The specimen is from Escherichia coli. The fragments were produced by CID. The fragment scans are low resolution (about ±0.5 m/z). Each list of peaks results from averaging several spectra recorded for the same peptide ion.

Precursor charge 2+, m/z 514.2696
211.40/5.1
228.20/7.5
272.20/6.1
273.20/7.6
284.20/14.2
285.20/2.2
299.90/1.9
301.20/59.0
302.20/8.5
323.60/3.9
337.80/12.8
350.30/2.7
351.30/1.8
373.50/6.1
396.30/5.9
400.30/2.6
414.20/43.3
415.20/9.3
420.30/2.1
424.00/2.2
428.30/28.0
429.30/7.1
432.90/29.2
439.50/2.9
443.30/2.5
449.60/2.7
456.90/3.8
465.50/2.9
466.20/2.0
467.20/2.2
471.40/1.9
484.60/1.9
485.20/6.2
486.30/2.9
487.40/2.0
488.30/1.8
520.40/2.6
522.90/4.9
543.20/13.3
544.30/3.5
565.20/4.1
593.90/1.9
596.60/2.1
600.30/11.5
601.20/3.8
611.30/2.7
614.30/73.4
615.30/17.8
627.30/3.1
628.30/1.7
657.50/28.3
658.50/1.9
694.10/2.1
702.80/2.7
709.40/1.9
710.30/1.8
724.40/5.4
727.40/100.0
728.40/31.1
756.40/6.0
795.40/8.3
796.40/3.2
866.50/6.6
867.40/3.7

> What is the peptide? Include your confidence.
YHIADGVPR [almost certain]

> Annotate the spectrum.
272.20 → y2
273.20 → a2
301.20 → b2
396.30 → b3-H2O
414.20 → b3
415.20 → b3 isotope
428.30 → y4
429.30 → y4 isotope
432.90 → y8++
467.20 → b4-H2O
485.20 → b4
543.20 → y5
544.30 → y5 isotope
600.30 → b5
601.20 → b5 isotope
614.30 → y6
615.30 → y6 isotope
657.50 → b6
658.50 → b6 isotope
709.40 → y7-H2O
727.40 → y7
728.40 → y7 isotope
756.40 → b7

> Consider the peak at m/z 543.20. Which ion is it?
The peak at m/z 543.20 is y5: the last 5 residues (DGVPR), charge 1+.

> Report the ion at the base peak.
It is y7 at m/z 727.40: the last 7 residues (IADGVPR), charge 1+.

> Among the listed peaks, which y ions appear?
y2, y4, y5, y6, y7 and y8.

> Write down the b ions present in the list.
b2, b3, b4, b5, b6 and b7.